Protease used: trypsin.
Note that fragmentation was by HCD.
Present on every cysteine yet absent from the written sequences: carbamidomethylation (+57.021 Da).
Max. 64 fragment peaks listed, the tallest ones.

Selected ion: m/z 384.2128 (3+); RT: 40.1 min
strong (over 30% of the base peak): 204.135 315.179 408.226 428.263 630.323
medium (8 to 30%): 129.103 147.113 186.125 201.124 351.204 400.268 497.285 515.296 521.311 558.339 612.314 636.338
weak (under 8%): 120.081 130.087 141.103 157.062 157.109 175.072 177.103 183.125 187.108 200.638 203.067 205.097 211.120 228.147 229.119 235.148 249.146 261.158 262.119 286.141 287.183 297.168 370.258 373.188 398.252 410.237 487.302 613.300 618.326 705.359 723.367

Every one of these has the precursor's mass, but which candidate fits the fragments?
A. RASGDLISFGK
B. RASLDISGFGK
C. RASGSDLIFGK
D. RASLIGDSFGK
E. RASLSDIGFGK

It's E: RASLSDIGFGK.

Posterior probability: 0.99
Ions assigned: 630.323 -> b6+ | 408.226 -> y4+ | 204.135 -> y2+ | 315.179 -> b3+ | 428.263 -> b4+ | 400.268 -> a4+ | 521.311 -> y5+ | 636.338 -> y6+ | 351.204 -> y3+ | 497.285 -> b5-H2O+ | 129.103 -> y1-H2O+ | 515.296 -> b5+ | 201.124 -> int(SL) | 612.314 -> b6-H2O+ | 186.125 -> y2-H2O+ | 147.113 -> y1+ | 177.103 -> int(GF-CO) | 120.081 -> F immonium | 228.147 -> b2+ | 287.183 -> a3+ | 613.300 -> b6-NH3+ | 297.168 -> b3-H2O+ | 203.067 -> int(SD) | 723.367 -> y7+ | 487.302 -> a5+ | 205.097 -> int(GF) | 130.087 -> y1-NH3+ | 249.146 -> b5-H2O++ | 286.141 -> int(DIG) | 187.108 -> y2-NH3+ | 262.119 -> int(GFG) | 229.119 -> int(DI) | 261.158 -> y5++ | 705.359 -> y7-H2O+ | 211.120 -> b2-NH3+ | 175.072 -> int(SD-CO) | 618.326 -> y6-H2O+